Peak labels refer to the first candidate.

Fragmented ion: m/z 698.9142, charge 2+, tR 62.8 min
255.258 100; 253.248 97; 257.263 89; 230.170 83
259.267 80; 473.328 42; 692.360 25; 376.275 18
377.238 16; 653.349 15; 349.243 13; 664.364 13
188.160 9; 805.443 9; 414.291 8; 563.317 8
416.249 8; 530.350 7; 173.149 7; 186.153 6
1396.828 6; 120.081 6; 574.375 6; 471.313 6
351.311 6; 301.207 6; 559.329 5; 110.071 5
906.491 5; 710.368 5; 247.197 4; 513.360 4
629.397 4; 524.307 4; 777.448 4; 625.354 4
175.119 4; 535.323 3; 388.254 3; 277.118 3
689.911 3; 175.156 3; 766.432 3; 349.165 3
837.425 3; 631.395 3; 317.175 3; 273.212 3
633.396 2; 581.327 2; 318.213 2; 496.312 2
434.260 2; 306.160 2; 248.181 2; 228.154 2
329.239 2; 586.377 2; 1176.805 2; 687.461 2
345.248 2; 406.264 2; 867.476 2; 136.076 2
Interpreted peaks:
376.275 → y1
473.328 → y2
530.350 → y3
631.395 → y4
377.238 → b1
524.307 → b2
653.349 → b3
766.432 → b4
867.476 → b5
906.491 → b6-H2O
349.243 → a1
496.312 → a2
625.354 → a3
689.911 → p-H2O 2+
1396.828 → p
120.081 → F immonium
230.170 → cleaved tag
Call: (+229.16)-FFEITGPK(+229.16) - 45%; else (+229.16)-FFEITPGK(+229.16) - 25%
These differ by one swap of neighbours.

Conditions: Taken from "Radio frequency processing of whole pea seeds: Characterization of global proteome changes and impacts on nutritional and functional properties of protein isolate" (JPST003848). Source organism: Lathyrus oleraceus subsp. oleraceus. The sample: material: seed protein isolate. Proteins were proteolysed with trypsin. MS/MS acquired on Q Exactive.